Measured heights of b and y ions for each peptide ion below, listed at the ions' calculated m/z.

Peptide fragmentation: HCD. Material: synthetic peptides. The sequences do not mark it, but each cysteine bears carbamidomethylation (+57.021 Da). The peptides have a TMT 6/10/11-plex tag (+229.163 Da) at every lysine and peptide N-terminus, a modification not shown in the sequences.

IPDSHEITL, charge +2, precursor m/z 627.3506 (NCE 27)
233.150[0.05] "y(2)"
343.254[0.04] "b(1)"
346.234[0.01] "y(3)"
390.216[0.12] "b(5)^2"
454.737[1.00] "b(6)^2"
511.279[0.55] "b(7)^2"
555.334[0.09] "b(3)"
561.803[0.24] "b(8)^2"
642.366[0.02] "b(4)"
699.367[0.02] "y(6)"
779.425[0.02] "b(5)"
908.468[0.02] "b(6)"

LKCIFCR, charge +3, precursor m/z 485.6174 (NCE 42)
175.119[0.80] "y(1)"
335.150[0.14] "y(2)"
343.254[0.22] "b(1)"
350.760[0.60] "b(2)^2"
430.775[1.00] "b(3)^2"
482.218[0.19] "y(3)"
487.317[0.39] "b(4)^2"
556.799[0.13] "y(6)^2"
560.851[0.12] "b(5)^2"
595.302[0.09] "y(4)"
700.512[0.01] "b(2)"
755.333[0.11] "y(5)"
860.543[0.01] "b(3)"
1112.591[0.01] "y(6)"

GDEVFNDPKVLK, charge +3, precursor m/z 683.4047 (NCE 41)
287.192[0.04] "b(1)"
376.276[0.32] "y(1)"
402.219[0.25] "b(2)"
473.347[0.05] "y(4)^2"
489.360[0.15] "y(2)"
521.873[1.00] "y(5)^2"
531.261[0.29] "b(3)"
579.387[0.02] "y(6)^2"
588.428[0.12] "y(3)"
630.330[0.15] "b(4)"
730.893[0.03] "b(9)^2"
777.398[0.06] "b(5)"
891.441[0.05] "b(6)"
1006.468[0.29] "b(7)"
1042.739[0.03] "y(5)"

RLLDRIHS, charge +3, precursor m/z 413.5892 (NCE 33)
106.050[0.18] "y(1)"
193.639[0.41] "b(1)^2"
243.109[0.25] "y(2)"
306.723[0.07] "b(3)^2"
364.237[1.00] "b(4)^2"
442.287[0.41] "b(5)^2"
498.829[0.30] "b(6)^2"
512.294[0.16] "y(4)"
567.359[0.14] "b(7)^2"
627.321[0.14] "y(5)"
727.466[0.09] "b(4)"
740.405[0.07] "y(6)"

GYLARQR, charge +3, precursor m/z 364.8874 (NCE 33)
175.119[0.44] "y(1)"
265.662[0.06] "y(4)^2"
287.192[0.26] "b(1)"
303.178[0.18] "y(2)"
322.204[0.04] "y(5)^2"
395.742[0.23] "b(5)^2"
403.735[0.07] "y(6)^2"
450.255[1.00] "b(2)"
459.772[0.10] "b(6)^2"
563.339[0.32] "b(3)"
634.376[0.05] "b(4)"